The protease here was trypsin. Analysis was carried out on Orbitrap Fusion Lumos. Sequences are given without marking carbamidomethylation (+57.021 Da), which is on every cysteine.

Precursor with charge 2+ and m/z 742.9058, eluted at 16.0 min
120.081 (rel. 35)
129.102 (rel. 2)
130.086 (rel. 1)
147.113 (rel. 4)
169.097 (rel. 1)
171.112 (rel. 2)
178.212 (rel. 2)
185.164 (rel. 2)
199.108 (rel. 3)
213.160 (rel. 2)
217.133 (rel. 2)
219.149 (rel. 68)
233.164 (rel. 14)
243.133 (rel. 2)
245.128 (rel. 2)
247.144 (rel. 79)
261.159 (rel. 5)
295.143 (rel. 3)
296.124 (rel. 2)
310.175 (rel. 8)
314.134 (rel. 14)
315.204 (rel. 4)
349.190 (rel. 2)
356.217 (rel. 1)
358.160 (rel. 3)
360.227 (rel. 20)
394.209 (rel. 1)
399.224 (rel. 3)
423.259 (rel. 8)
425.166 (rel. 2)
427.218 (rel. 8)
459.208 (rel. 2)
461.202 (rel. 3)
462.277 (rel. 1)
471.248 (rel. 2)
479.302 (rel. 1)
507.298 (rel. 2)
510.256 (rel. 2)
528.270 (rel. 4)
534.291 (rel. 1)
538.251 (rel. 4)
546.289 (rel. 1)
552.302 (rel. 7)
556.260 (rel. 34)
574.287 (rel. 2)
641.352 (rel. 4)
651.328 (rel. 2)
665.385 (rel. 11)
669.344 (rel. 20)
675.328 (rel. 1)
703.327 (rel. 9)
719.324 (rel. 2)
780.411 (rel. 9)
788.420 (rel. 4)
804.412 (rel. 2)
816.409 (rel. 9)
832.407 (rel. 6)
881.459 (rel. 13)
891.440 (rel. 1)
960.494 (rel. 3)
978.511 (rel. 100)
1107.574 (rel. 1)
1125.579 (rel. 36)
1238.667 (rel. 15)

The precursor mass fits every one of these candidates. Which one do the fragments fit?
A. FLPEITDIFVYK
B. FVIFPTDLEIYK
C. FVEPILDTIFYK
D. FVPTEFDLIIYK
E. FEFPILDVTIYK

B = FVIFPTDLEIYK. The counts of b and y ions that match are 4 for A, 13 for B, 4 for C, 6 for D and 3 for E.

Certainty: secure
Ions assigned: immonium F at 120.081 | y(1)-H2O at 129.102 | y(1)-NH3 at 130.086 | y(1) at 147.113 | int(PT-CO) at 171.112 | int(VI-CO) at 185.164 | int(PT) at 199.108 | int(VI) at 213.160 | int(FP-CO) at 217.133 | a(2) at 219.149 | int(IF-CO) at 233.164 | int(LE) at 243.133 | int(FP) at 245.128 | b(2) at 247.144 | int(IF) at 261.159 | int(PTD-H2O) at 296.124 | y(2) at 310.175 | int(PTD) at 314.134 | int(LEI) at 356.217 | int(DLE) at 358.160 | b(3) at 360.227 | y(3) at 423.259 | int(PTDL) at 427.218 | int(TDLE) at 459.208 | int(FPTD) at 461.202 | a(4) at 479.302 | b(4) at 507.298 | y(4)-H2O at 534.291 | y(4) at 552.302 | int(PTDLE) at 556.260 | y(5) at 665.385 | int(PTDLEI) at 669.344 | y(6) at 780.411 | y(7) at 881.459 | y(8)-H2O at 960.494 | y(8) at 978.511 | y(9)-H2O at 1107.574 | y(9) at 1125.579 | y(10) at 1238.667